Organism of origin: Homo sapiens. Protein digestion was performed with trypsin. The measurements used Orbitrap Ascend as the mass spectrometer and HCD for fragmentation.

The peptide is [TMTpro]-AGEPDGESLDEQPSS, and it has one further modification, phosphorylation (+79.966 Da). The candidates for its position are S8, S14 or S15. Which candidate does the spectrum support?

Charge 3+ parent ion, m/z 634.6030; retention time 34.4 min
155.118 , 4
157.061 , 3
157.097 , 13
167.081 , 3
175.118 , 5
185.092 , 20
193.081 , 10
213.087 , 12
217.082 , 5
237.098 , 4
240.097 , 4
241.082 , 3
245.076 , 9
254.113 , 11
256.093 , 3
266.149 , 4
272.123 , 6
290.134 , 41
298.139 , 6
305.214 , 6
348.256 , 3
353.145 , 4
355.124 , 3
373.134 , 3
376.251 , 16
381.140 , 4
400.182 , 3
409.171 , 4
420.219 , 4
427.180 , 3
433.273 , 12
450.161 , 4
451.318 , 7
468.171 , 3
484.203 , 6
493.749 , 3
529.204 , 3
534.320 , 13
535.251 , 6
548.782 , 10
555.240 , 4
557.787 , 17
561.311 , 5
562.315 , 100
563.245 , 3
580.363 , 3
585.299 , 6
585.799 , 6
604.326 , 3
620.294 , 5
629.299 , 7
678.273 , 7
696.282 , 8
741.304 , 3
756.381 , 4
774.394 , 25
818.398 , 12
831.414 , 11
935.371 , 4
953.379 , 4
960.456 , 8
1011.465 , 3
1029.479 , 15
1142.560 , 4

Site: S8. Peptide: [TMTpro]-AGEPDGES[Phospho]LDEQPSS. y2 at 193.081 and y3 at 290.134: consistent with S8, not with S14. The signal assigned to y2 at 193.081 and y3 at 290.134 is compatible with S8 and not with S15.

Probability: 99%
Peaks accounted for:
157.097: internal PS-28
167.081: internal PS-18
185.092: internal PS
193.081: y2
213.087: internal PD
217.082: internal DE-28
245.076: internal DE
272.123: y3-18
290.134: y3
305.214: cleaved tag
348.256: a1
355.124: internal DEQ-18
373.134: internal DEQ
376.251: b1
400.182: y4-18
433.273: b2
534.320: a3
562.315: b3
756.381: b5-18
774.394: b5
831.414: b6
960.456: b7
1029.479: b8-98
1142.560: b9-98